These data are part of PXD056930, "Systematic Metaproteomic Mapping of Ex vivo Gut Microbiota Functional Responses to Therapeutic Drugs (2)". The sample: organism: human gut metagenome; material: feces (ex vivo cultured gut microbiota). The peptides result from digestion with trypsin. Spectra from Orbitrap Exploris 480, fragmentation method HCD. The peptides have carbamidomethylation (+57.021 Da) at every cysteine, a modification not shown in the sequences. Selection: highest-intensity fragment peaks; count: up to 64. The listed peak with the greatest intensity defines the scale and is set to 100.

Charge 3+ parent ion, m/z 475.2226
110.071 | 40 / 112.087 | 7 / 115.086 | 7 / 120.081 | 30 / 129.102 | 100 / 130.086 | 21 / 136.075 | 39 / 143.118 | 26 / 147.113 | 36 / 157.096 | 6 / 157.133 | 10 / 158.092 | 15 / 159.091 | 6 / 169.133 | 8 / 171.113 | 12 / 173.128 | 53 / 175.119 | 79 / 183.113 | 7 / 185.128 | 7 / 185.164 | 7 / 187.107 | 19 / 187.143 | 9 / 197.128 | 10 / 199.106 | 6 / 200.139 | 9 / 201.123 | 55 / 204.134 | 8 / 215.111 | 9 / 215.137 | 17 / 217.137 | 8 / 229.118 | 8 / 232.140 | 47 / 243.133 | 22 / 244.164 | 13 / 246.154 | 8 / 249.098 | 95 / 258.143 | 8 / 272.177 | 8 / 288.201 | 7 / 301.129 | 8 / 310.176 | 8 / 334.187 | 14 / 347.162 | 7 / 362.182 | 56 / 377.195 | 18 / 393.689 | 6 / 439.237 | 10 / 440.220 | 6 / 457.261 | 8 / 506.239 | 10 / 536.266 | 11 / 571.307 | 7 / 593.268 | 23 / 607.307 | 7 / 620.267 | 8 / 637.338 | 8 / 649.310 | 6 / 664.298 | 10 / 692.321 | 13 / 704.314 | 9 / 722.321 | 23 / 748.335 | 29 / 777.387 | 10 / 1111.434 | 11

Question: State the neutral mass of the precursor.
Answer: (m/z − 1.00728) × 3 = 1422.646 Da.

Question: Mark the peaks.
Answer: y1 at 175.12, y6 at 722.32, y5 at 593.27, y3 at 377.20, y1-NH3 at 158.09, y9 at 1111.43, a2 at 157.13, y4 at 506.24, y10++ at 620.27, y2 at 246.15, b2 at 185.13, b5 at 571.31, imm. R-NH3 at 112.09

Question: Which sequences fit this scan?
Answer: IAKEEMESEMAR, secure, 99%